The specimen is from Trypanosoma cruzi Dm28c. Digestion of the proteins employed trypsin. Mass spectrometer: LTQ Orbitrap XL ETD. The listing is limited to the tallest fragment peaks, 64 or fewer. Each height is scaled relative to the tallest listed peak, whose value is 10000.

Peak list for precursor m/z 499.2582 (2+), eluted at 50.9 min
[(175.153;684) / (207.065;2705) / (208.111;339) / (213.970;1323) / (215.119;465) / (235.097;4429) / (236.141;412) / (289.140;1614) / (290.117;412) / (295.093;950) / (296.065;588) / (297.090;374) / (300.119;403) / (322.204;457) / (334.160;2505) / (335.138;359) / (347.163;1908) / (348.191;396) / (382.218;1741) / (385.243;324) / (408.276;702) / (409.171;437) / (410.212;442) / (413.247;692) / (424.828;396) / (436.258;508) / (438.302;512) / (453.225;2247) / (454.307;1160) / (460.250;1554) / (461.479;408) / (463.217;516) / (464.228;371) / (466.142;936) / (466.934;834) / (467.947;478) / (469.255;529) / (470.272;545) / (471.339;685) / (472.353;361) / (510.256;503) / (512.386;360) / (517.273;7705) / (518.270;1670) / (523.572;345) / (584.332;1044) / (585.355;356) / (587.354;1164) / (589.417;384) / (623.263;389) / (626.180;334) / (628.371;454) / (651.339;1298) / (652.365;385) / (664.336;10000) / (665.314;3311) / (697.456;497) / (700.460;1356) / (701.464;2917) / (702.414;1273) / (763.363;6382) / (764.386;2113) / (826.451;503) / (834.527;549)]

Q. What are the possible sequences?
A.
* YAVFGLGDR (confidence 99%)

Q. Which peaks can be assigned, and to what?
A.
mz,ion
664.34,y(6)
517.27,y(5)
347.16,y(3)
382.22,y(7)++
518.27,y(5) isotope
460.25,y(4)
651.34,b(6)
463.22,b(4)-H2O

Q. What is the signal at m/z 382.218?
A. mz=382.218; ion=y(7)++; description=the last 7 residues (VFGLGDR), charge 2+

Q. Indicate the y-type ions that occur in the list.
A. y3, y4, y5, y6 and y7.

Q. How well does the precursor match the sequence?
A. m/z calculated: 499.2587. Resulting error: -1.0 ppm.

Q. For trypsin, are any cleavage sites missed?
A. It has none.